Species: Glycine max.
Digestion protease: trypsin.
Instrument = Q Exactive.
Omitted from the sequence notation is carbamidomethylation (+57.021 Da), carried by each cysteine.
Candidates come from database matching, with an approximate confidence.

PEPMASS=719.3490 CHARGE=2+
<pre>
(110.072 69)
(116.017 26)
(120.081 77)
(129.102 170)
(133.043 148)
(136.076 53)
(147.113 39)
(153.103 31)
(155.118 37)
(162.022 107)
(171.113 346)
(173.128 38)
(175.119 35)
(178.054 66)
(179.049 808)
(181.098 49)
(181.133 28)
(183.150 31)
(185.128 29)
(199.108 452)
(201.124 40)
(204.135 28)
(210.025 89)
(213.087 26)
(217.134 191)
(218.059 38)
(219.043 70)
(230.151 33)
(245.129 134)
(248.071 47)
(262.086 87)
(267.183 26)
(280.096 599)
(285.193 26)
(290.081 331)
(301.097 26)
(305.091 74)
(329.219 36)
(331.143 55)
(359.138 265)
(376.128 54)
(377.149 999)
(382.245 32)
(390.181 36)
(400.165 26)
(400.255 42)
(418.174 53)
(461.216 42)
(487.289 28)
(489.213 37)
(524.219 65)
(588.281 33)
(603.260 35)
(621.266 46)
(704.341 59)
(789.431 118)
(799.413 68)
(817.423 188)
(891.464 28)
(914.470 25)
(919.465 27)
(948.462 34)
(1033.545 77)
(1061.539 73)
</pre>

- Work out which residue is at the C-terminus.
  The residue is cysteine (C).

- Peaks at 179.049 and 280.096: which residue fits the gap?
  Gap: 101.047 | Match: threonine (T) | Residue mass: 101.048

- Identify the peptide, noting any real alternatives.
  KTVASCGIPFPTC
How sure: 0.99

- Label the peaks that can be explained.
  y3 = 377.149, y1 = 179.049, y2 = 280.096, int PT = 199.108, int VA = 171.113, y3-H2O = 359.138, int PF-CO = 217.134, b8 = 817.423, imm(C(cam)) = 133.043, int PF = 245.129, a8 = 789.431, y2-H2O = 262.086, a10 = 1033.545, imm(F) = 120.081, int SCG = 305.091, b10 = 1061.539, b8-H2O = 799.413, y4 = 524.219, b7 = 704.341, int CGI = 331.143, int ASCG = 376.128, int VASC = 418.174, int PT-H2O = 181.098, int SC = 248.071, y5 = 621.266, b4 = 400.255, int TV = 201.124, int CG = 218.059, int TV-CO = 173.128, b3 = 329.219, y5-H2O = 603.260, b2 = 230.151, b4-H2O = 382.245, b5 = 487.289, b9 = 914.470

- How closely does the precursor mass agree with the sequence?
  The error is +2.9 ppm relative to the theoretical m/z of 719.3469.